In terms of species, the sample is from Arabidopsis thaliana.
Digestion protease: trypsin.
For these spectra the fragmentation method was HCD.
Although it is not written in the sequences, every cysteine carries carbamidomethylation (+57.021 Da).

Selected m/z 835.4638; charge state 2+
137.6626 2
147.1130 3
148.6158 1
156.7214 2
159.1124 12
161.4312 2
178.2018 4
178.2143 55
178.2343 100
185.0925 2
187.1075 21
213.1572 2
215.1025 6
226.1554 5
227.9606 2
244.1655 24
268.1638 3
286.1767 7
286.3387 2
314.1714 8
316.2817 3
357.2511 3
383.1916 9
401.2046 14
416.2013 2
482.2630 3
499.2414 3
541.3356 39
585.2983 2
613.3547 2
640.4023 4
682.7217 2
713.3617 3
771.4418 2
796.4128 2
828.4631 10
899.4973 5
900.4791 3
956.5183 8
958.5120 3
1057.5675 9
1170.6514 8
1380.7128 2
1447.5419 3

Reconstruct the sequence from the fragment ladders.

The precursor has m/z 835.4638 and charge 2+, which gives a neutral mass of 1668.913 Da.

y ladder from the C-terminus, baseline water + proton = 19.018:
y1 147.1130: +128.0952 = K
y2 244.1655: +97.0525 = P
y3 357.2511: +113.0856 = L/I
y5 541.3356: +184.0845 = a gap (could be P + S, in either order)
y6 640.4023: +99.0667 = V
y7 771.4418: +131.0395 = M
y8 828.4631: +57.0213 = G
y? 956.5183: +128.0552 = a gap (could be Q, or A + G, in either order)
y? 1057.5675: +101.0492 = T
y? 1170.6514: +113.0839 = L/I
Remainder from the last y ion to MH+: 499.27 = a gap, left open

Reading the b ions from the N-terminus, with a proton (1.007) as the start:
b2 187.1075: +186.1002 = a gap (could be S + V, in either order)
b3 286.1767: +99.0692 = V
b4 401.2046: +115.0279 = D
b6 613.3547: +212.1501 = a gap (could be L/I + V, in either order)

From b 401.2046, y 1170.6514 and the neutral mass: 99.07 = V

The steps fix <gap 186.1002>VDVLT<gap 128.0552>GMV<gap 184.0845>LPK, where a mass stands for residues that they leave open. Any L could be I.

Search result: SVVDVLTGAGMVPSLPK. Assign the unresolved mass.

SV weighs 186.100, for the gap of 186.1002.
GA weighs 128.059, for the gap of 128.0552.
PS weighs 184.085, for the gap of 184.0845.
Its calculated mass is 1668.912 Da, and the precursor gives 1668.913.

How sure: 99%
Annotation:
y1: 147.1130
a2: 159.1124
int PS: 185.0925
b2: 187.1075
int VD: 215.1025
y2-H2O: 226.1554
y2: 244.1655
b3-H2O: 268.1638
b3: 286.1767
int VVD: 314.1714
y3: 357.2511
b4-H2O: 383.1916
b4: 401.2046
b5-H2O: 482.2630
y5: 541.3356
b6: 613.3547
y6: 640.4023
y7: 771.4418
y8: 828.4631
y10: 956.5183
y11: 1057.5675
y12: 1170.6514